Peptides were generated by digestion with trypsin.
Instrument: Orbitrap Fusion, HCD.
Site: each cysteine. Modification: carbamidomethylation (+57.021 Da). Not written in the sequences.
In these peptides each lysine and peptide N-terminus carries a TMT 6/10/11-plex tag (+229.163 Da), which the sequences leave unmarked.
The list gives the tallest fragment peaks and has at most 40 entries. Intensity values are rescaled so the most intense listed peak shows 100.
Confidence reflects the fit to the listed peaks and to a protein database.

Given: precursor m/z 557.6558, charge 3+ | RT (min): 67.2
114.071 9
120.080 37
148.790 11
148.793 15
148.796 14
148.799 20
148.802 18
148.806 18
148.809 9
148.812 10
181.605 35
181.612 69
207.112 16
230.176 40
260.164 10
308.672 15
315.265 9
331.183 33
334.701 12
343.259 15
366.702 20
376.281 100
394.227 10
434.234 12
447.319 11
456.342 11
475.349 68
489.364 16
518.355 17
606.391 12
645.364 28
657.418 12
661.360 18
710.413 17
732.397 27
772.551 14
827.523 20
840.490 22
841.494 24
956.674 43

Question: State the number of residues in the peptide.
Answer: Residue count: 11.

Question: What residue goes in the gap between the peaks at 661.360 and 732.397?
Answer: The distance between the peaks is 71.037, which fits the residue mass of alanine (A), 71.037.

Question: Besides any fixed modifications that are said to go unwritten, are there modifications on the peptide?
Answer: Yes. To be listed: oxidation on M2.

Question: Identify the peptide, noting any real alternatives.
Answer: GM[Oxidation]INAVSFMVK
Confidence in the match: 99%
Other candidates: nothing close

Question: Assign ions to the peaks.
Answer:
120.080,imm. F
376.281,y1+
434.234,b2+
475.349,y2+
606.391,y3+
661.360,b4+
732.397,b5+
840.490,y5+

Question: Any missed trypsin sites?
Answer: None present.

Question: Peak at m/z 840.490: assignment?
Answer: The peak at m/z 840.490 comes from y5+, that is, the last 5 residues (SFMVK), charge 1+.

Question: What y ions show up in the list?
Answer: y1, y2, y3 and y5.

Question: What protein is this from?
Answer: Large ribosomal subunit protein uL30 (rpmD, P0AG53), residues 46 to 56.